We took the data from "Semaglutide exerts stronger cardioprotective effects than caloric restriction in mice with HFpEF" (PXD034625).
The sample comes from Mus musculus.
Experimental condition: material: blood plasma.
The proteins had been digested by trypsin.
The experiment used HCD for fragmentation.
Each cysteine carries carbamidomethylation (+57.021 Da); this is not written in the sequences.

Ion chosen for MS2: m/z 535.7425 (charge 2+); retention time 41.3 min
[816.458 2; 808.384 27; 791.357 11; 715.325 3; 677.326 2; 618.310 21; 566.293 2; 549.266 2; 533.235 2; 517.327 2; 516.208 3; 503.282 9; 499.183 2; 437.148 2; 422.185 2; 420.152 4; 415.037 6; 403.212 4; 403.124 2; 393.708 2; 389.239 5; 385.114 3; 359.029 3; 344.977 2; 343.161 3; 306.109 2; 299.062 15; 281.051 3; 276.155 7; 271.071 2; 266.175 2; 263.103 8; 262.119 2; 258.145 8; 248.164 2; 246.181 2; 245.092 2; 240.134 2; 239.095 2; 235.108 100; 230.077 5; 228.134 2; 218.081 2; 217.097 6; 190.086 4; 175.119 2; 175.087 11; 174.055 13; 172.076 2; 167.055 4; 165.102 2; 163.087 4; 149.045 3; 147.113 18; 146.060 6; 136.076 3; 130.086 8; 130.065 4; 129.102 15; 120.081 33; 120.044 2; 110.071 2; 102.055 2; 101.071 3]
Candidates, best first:
1) DFW[Trp->Kynurenin]DNLEK 90%
Modifications: oxidation to kynurenine on W3
Monoisotopic mass: 1069.4716 Da
Error: -1.1 ppm
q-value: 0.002
From protein: Apolipoprotein A-I (Apoa1, Q00623)
Location: 93-100
Protein's organism: Mus musculus
Identified fragments:
235.11 a2
120.08 imm F
808.38 y6
618.31 y5
147.11 y1
129.10 y1-H2O
791.36 y6-NH3
503.28 y4
130.09 y1-NH3
263.10 b2
258.15 y2-H2O
276.16 y2
230.08 internal-DN
389.24 y3
420.15 internal-W[Trp->Kynurenin]DN
343.16 internal-DNL
533.24 internal-W[Trp->Kynurenin]DNL
306.11 internal-W[Trp->Kynurenin]D
102.06 imm E
228.13 internal-NL
245.09 b2-H2O